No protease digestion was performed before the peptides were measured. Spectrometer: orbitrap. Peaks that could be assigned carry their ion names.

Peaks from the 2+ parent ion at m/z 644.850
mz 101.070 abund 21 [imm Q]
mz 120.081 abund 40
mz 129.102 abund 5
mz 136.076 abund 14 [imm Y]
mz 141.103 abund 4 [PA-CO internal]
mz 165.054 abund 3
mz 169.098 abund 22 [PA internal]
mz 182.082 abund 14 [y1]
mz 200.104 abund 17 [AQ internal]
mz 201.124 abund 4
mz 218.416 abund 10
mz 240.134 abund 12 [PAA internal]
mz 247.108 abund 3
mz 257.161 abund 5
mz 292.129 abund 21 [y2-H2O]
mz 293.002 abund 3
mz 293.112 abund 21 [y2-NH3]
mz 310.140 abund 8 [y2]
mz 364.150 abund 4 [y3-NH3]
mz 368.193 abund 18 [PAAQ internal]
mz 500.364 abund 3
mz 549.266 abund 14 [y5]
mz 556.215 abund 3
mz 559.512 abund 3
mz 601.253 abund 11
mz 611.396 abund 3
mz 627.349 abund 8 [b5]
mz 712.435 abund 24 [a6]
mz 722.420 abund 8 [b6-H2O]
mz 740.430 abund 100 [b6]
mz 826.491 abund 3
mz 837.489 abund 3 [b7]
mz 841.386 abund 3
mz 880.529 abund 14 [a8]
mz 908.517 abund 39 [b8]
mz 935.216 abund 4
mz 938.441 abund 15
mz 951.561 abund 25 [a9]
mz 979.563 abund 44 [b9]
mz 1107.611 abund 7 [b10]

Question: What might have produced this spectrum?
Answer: EIRDLLPAAQY, near certain, 99%